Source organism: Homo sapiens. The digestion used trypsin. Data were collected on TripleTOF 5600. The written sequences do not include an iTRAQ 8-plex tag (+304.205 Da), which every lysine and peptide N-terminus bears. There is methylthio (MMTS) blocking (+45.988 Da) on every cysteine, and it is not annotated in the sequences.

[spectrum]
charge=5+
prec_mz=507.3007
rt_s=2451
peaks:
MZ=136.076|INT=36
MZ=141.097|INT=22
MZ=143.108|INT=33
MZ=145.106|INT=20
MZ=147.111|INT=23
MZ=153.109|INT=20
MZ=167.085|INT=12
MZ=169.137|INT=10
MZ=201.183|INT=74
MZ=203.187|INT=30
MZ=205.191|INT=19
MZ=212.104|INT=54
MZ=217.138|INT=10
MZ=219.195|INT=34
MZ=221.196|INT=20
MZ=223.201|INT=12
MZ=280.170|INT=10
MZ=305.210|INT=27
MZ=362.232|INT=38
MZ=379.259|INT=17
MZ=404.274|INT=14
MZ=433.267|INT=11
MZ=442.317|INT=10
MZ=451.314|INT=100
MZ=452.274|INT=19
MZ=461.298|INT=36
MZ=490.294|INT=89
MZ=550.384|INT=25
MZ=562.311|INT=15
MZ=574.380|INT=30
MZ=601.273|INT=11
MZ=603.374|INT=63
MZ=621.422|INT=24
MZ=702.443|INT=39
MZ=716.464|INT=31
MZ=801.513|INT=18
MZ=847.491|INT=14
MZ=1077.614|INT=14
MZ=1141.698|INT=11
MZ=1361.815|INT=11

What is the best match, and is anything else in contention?
GQILMPNIGYGSNKK
Probability: 0.99

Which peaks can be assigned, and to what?
y1	451.314
b2	490.294
b3	603.374
b1	362.232
imm(Y)	136.076
b4	716.464
tag ion	305.210
b5	847.491
y14-NH3++	1077.614
y5	1141.698
y7	1361.815
y2++	442.317

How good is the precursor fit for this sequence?
theoretical_mz=507.3005; error=+0.4 ppm.